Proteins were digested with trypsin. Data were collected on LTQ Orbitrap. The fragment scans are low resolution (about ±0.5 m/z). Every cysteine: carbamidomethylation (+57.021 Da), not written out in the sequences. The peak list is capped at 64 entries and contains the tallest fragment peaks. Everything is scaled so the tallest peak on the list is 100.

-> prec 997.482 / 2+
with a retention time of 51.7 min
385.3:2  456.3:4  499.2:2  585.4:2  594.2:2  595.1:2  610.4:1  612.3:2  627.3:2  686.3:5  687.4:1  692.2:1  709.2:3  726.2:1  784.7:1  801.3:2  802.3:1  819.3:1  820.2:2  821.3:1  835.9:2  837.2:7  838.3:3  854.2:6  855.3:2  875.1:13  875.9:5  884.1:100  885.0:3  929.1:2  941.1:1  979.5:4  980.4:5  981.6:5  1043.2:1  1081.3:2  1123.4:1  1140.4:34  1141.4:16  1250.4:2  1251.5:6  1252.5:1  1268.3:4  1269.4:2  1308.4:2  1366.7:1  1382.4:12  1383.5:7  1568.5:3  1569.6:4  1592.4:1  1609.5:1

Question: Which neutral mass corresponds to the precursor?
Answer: 1992.949 Da. Working: subtract the proton mass 1.00728 from the m/z, then multiply by 2.

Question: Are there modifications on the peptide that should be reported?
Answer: Yes, it bears a heavy SILAC label on R17.

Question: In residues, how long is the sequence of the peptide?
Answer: Peptide length = 17 residues.

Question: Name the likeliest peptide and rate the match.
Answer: LNPTWNQPNQDTEAGFR(+6.02) (99%)

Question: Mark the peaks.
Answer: y15++ 884.1, y10+ 1140.4, y10+ 13C 1141.4, y15-H2O++ 875.1, y12+ 1382.4, y12+ 13C 1383.5, b7-NH3+ 837.2, y11-NH3+ 1251.5, b7+ 854.2, y6+ 686.3, y11+ 1268.3, b6-NH3+ 709.2, y13+ 1568.5, b7-NH3+ 13C 838.3, y5+ 585.4, b7+ 13C 855.3, b5+ 612.3, b5-H2O+ 594.2, y11+ 13C 1269.4, y11-NH3+ 13C 1252.5, y6+ 13C 687.4

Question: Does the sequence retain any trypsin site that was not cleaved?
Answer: Count: 0.

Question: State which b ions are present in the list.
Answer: b5 and b7.